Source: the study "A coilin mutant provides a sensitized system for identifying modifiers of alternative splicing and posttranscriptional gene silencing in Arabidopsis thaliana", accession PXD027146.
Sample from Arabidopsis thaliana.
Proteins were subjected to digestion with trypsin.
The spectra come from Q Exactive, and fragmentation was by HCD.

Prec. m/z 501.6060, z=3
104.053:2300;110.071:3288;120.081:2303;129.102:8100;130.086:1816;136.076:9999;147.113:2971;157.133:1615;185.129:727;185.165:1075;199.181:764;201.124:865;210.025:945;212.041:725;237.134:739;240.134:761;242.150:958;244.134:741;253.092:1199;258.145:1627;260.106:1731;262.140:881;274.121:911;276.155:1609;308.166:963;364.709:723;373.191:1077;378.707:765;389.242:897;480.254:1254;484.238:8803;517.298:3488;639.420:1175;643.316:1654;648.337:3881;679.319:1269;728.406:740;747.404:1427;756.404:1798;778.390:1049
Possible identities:
#1 KN[+0.9840]HVYLVMGAIEK | 0.95
Modified residues: deamidation on N2
Molecular formula: C68H111N17O19S
Monoisotopic mass: 1501.7963 Da
Neutral mass: 1501.796 Da
Order taken from the database: K1-V4, G9-A10
Labelled peaks: 104.053 (imm M) | 110.071 (imm H) | 129.102 (y1-H2O) | 130.086 (y1-NH3) | 136.076 (imm Y) | 147.113 (y1) | 157.133 (internal AI-CO) | 185.129 (internal AI) | 237.134 (internal HV) | 242.150 (internal GAI) | 253.092 (internal N[+0.9840]H) | 258.145 (y2-H2O) | 260.106 (internal MGA) | 276.155 (y2) | 373.191 (internal MGAI) | 378.707 (b6++) | 389.242 (y3) | 480.254 (b4) | 517.298 (y5) | 643.316 (b5) | 648.337 (y6) | 728.406 (a6) | 747.404 (y7) | 756.404 (b6)